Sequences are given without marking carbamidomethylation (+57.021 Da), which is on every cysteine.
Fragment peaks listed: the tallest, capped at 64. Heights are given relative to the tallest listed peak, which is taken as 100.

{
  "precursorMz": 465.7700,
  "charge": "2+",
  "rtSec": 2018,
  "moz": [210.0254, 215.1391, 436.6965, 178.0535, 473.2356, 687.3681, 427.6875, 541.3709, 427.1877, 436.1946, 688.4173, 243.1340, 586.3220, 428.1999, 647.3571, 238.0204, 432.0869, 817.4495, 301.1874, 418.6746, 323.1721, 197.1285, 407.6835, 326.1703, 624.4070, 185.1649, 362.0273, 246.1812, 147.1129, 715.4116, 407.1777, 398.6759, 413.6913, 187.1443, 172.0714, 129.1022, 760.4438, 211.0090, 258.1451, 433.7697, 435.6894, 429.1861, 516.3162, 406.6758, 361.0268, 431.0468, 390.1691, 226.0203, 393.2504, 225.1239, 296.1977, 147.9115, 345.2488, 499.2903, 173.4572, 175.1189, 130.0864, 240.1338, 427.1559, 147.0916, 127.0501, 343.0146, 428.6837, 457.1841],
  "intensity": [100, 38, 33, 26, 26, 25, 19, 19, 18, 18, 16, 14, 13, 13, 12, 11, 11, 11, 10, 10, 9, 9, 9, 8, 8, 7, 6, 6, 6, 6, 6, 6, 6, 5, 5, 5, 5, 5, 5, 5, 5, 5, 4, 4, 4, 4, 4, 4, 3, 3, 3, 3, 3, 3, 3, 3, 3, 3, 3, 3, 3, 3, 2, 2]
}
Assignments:
147.1129	y1 +K
246.1812	y2 +V
345.2488	y3 +V
541.3709	y5 +PV
817.4495	y7 +EM(ox)
243.1340	b2 +LE
390.1691	b3 +M(ox)
129.1022	y1-H2O
130.0864	y1-NH3
624.4070	y6-CH4SO
225.1239	b2-H2O
326.1703	b3-CH4SO
215.1391	a2
433.7697	p-CH4SO 2+
Suggested sequence: LEM(ox)PVVVK
Confidence: very strong, 99%
Lower-ranked matches: none close
Modified residues: oxidation on M3 | Explained intensity: 21% | Backbone bonds with an ion: 6 of 7 | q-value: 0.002 | Order not shown by the fragments: P4-V5
Probable co-eluting peptide: EITLGDGPK/2 at m/z 465.25, with y3 301.1874, y5 473.2356, y6 586.3220, y7 687.3681

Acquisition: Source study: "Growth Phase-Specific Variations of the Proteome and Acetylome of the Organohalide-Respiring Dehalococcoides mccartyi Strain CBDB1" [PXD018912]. This one is from Dehalococcoides mccartyi CBDB1. The study examines how the proteome and the lysine acetylome of the organohalide-respiring bacterium Dehalococcoides mccartyi strain CBDB1 change across growth phases when it grows on 1,2,3-trichlorobenzene. Triplicate cultures were harvested in exponential and stationary phase. A second experiment also covered the inoculum and a control culture without electron acceptor, alongside transcript quantification of reductive dehalogenase genes. Sample details: strain: CBDB1; material: cells; medium: carbonate-buffered synthetic medium with acetate, hydrogen and 1,2,3-trichlorobenzene. The peptides result from digestion with trypsin.